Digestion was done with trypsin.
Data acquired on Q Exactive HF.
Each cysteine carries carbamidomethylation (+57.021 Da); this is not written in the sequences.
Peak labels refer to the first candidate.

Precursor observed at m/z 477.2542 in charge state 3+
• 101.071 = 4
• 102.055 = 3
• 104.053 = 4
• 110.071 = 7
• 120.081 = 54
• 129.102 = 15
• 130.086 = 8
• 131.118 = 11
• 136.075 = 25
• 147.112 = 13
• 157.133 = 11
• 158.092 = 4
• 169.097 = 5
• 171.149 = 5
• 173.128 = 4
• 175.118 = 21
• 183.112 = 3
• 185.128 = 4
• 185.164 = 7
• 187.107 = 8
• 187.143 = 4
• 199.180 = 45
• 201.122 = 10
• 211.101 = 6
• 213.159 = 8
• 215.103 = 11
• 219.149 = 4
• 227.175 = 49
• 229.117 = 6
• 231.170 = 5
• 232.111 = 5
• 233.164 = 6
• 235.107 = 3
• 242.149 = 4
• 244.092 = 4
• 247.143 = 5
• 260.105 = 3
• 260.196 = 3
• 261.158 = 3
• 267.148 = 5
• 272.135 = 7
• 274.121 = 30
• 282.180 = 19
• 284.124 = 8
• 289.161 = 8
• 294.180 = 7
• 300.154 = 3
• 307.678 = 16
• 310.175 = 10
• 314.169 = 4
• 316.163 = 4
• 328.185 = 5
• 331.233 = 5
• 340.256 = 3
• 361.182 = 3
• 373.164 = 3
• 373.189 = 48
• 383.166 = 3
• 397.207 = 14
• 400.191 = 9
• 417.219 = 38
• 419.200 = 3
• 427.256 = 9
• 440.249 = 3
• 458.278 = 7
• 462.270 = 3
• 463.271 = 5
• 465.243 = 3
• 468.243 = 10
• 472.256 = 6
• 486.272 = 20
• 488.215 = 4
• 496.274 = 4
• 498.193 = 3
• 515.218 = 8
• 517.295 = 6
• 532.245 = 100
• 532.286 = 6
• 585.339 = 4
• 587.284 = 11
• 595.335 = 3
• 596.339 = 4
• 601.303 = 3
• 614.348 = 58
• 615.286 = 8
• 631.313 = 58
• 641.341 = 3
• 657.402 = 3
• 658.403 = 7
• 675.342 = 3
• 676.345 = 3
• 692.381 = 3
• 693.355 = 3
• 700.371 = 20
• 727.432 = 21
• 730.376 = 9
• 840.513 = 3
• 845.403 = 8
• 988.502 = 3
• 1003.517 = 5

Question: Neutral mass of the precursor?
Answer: The neutral mass is 1428.741 Da, from (m/z − 1.00728) × 3.

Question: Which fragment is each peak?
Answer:
m/z 532.245: y4
m/z 631.313: y5
m/z 373.189: b3
m/z 417.219: y3
m/z 274.121: b2
m/z 175.118: y1
m/z 700.371: b6
m/z 486.272: b4
m/z 400.191: y3-NH3
m/z 427.256: VIVD internal
m/z 730.376: y6
m/z 845.403: y7
m/z 289.161: y2
m/z 515.218: y4-NH3
m/z 458.278: a4
m/z 272.135: y2-NH3
m/z 472.256: CVIV internal
m/z 328.185: IVD internal
m/z 101.071: immonium Q
m/z 585.339: b5
m/z 158.092: y1-NH3
m/z 314.169: VDV internal
m/z 316.163: y5++

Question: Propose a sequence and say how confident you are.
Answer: LCVIVDVVDQNR
Confidence in the match: 0.99